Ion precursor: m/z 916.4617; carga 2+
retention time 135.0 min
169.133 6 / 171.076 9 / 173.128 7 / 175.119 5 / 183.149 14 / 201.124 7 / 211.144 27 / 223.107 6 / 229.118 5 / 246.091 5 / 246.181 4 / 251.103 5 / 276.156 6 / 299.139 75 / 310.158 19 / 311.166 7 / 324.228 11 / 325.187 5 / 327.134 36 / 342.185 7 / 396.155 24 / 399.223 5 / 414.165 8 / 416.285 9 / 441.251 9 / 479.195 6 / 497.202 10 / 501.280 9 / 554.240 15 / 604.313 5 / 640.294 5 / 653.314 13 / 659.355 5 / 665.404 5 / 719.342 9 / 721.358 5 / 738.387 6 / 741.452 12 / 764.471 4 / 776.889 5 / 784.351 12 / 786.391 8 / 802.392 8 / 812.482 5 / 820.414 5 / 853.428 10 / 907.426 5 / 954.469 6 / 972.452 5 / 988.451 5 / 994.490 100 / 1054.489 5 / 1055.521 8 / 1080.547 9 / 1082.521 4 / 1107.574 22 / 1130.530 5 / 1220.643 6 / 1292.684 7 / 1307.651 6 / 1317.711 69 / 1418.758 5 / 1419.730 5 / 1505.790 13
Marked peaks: {"183.149": "internal PI-CO", "211.144": "internal PI", "223.107": "internal YS-CO", "251.103": "internal YS", "276.156": "y2", "299.139": "a2", "324.228": "internal PII", "327.134": "b2", "342.185": "internal PIM", "396.155": "b3-H2O", "399.223": "internal STPI", "414.165": "b3", "441.251": "internal PIMV", "497.202": "b4-H2O", "554.240": "y4", "604.313": "internal PIMVY", "653.314": "y5", "659.355": "y11 2+", "665.404": "internal PIIPIM", "719.342": "internal PIMVYD", "784.351": "y6", "994.490": "y8", "1107.574": "y9", "1317.711": "y11", "1418.758": "y12", "1505.790": "y13"}
Potential peptides:
  YYSTPIIPIMVYDEK | confident
Modified residues: none
Chemical formula: C87H130N16O25S
Monoisotopic mass: 1830.9114 Da
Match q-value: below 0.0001
Observed mass: 1830.909 Da
Order not fixed by the main ion series: P5-I6, P8-I9, Y12-D13, E14-K15

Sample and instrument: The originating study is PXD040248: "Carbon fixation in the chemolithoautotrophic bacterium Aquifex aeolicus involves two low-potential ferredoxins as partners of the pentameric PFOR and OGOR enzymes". This sample is of Aquifex aeolicus origin. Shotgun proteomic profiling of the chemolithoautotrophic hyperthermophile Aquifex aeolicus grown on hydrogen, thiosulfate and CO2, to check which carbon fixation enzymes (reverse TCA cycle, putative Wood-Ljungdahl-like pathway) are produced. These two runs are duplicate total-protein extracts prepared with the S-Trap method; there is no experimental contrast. Experimental condition: strain: VF5; material: cells; medium: SME mineral medium with thiosulfate under H2/CO2; time: late exponential phase; extract: total protein extract (5% SDS), S-Trap digestion. The peptides result from digestion with trypsin. How were the spectra acquired? On Q Exactive, using HCD.